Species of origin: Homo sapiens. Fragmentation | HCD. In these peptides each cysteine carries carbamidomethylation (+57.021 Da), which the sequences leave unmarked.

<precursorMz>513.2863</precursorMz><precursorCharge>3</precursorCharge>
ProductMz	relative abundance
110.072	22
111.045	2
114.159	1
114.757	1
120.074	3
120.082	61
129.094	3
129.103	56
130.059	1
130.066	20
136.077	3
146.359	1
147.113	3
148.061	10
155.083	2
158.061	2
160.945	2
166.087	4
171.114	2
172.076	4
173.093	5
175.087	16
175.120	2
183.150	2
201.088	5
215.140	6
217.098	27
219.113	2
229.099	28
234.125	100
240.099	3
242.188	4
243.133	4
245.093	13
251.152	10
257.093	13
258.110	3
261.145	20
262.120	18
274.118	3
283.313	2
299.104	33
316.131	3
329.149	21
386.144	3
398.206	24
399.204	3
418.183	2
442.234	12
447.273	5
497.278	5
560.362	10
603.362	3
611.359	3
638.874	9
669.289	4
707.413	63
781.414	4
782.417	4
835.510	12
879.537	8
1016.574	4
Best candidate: NFAEQLKPLVHLE
Match confidence: very strong, 99%
Modifications: none; Formula: C71H112N18O20; Intensity explained: 61%; Bond coverage: 7 of 12; Source protein: Mediator of RNA polymerase II transcription subunit 18 (MED18, Q9BUE0); Location: 188-200; Species: Homo sapiens; Precursor neutral mass: 1536.837 Da
Peak identities:
- 234.125: a2
- 707.413: y6
- 120.082: imm. F
- 398.206: y3
- 110.072: imm. H
- 329.149: int. AEQ
- 261.145: y2
- 262.120: b2
- 245.093: b2-17
- 442.234: int. AEQL
- 835.510: y7
- 148.061: y1
- 251.152: int. HL
- 560.362: int. PLVHL
- 638.874: y11(2+)
- 497.278: y4
- 173.093: int. AE-28
- 201.088: int. AE
- 447.273: int. PLVH
- 243.133: y2-18
- 242.188: int. LK
- 316.131: b3-17
- 240.099: int. EQ-18
- 258.110: int. EQ
- 219.113: int. FA